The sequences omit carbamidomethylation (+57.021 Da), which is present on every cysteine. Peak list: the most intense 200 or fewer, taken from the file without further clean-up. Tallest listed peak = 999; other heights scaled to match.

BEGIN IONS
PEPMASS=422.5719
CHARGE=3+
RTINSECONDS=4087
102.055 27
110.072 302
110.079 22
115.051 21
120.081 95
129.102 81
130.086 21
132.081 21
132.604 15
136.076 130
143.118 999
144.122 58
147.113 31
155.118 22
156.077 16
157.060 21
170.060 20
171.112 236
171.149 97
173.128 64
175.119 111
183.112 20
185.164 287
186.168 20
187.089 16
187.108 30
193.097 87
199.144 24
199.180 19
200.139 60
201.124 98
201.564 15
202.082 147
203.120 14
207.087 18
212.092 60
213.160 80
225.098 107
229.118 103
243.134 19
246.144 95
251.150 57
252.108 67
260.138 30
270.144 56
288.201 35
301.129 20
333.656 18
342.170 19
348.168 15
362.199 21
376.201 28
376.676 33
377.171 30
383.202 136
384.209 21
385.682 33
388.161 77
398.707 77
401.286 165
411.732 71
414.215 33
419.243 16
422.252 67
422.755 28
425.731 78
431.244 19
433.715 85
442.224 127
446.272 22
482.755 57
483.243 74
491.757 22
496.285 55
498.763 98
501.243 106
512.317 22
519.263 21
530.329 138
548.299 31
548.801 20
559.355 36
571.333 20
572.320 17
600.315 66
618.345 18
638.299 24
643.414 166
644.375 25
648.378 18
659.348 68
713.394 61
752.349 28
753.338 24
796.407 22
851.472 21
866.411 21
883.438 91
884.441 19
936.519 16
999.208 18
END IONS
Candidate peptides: {"AVVLSHYIHNL": "high"}
Elemental formula: C59H92N16O15 | Monoisotopic mass: 1264.6928 Da | Mass error: +0.8 ppm | Matched intensity: 60% | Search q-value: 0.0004 | Protein's organism: Homo sapiens
Labelled peaks: {"110.072": "imm(H)", "136.076": "imm(Y)", "143.118": "a_2", "144.122": "a_2 13C", "171.112": "b_2", "171.149": "int. VV-CO", "173.128": "int. LS-CO", "183.112": "int. LS-H2O", "185.164": "int. VL-CO", "186.168": "int. VL-CO 13C", "199.144": "int. VV", "201.124": "int. LS", "207.087": "int. SH-H2O", "213.160": "int. VL", "225.098": "int. SH", "229.118": "y_2-NH3", "246.144": "y_2", "251.150": "int. IH", "252.108": "int. HN", "301.129": "int. HY", "383.202": "y_3", "384.209": "y_3 13C", "388.161": "int. SHY", "398.707": "y_6++", "414.215": "int. HYI", "433.715": "y_7-NH3++", "442.224": "y_7++", "496.285": "y_4", "498.763": "y_8++", "501.243": "int. LSHY", "548.299": "y_9++", "548.801": "y_9++ 13C", "659.348": "y_5", "796.407": "y_6", "866.411": "y_7-NH3", "883.438": "y_7", "884.441": "y_7 13C"}

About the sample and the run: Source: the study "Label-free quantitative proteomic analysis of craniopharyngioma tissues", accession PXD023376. Sample species: Homo sapiens. Experimental condition: material: tumor tissue; clinical group: adamantinomatous craniopharyngioma. Proteins were digested with trypsin. Mass spectrometer: Q Exactive Plus. Fragmentation method: HCD.